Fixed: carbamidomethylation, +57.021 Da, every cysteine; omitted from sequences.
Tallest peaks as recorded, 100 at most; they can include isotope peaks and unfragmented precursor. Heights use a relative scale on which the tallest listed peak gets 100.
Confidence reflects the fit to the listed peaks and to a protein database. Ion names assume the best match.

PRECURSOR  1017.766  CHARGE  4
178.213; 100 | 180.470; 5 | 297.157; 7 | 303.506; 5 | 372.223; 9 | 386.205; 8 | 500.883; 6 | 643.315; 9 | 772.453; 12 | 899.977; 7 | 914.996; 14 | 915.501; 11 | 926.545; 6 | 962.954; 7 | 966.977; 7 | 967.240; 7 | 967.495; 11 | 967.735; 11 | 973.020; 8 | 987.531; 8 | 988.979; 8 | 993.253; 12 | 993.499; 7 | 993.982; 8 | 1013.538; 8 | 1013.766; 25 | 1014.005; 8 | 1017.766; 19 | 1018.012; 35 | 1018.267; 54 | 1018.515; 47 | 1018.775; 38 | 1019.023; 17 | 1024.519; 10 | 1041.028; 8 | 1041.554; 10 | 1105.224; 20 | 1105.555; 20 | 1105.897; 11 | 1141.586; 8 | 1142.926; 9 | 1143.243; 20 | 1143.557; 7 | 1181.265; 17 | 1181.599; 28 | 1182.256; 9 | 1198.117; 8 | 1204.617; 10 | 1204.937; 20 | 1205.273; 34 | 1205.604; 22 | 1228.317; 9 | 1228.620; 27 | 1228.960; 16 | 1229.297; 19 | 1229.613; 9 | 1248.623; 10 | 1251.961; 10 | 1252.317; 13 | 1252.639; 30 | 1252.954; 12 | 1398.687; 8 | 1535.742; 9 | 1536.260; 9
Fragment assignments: 1018.27 = prec++++ M+2, 1018.52 = prec++++ M+3, 1018.01 = prec++++ M+1, 1017.77 = prec++++, 915.00 = y17++, 772.45 = y6+, 915.50 = y17++ M+1, 1204.62 = y31+++, 1248.62 = y11+, 1251.96 = y33+++, 643.32 = b7+, 1535.74 = y27++, 372.22 = y3+, 1041.03 = y19++, 987.53 = y8+, 386.21 = b4+, 297.16 = b3-H2O+
Best hit: VSQAAADLK(+114.04)QFCLQNAQHDPLLTGVSSSTNPFRPQK, probability 90%
Modified residues: a diglycine remnant of ubiquitin on K9
Explained intensity: 28%
Backbone bonds with an ion: 11 of 35
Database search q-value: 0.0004
Order not shown by the fragments: V1-Q3, A6-D7, L8-K9, Q10-Q17, H18-D19, P20-V25, T29-N30, P31-R33, P34-K36

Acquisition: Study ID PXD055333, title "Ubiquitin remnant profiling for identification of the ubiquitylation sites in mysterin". In terms of species, the sample is from Homo sapiens. Recorded for this sample: strain: HEK293T; material: cells; extract: K-ε-GG ubiquitin remnant peptide enrichment. The sample was digested using trypsin. Instrument: Orbitrap Fusion Lumos, HCD.